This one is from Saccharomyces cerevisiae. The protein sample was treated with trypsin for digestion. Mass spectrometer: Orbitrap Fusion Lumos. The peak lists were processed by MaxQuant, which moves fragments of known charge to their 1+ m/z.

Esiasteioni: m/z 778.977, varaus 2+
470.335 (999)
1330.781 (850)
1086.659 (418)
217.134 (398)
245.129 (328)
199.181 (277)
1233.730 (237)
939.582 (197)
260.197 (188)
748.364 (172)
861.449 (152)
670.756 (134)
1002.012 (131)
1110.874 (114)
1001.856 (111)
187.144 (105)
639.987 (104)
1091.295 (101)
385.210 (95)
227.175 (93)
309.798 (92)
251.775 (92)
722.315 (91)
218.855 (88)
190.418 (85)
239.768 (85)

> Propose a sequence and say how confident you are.
#1 LLPFFNEIIPLIK, very strong, 99%

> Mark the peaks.
y2: 260.197
y4: 470.335
y8: 939.582
y9: 1086.659
y10: 1233.730
y11: 1330.781
b2: 227.175
b7: 861.449
a2: 199.181
int. PF-CO: 217.134
int. PF: 245.129
int. PFFNEI: 748.364

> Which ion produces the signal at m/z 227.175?
m/z 227.175 is b2: the first 2 residues (LL), charge 1+.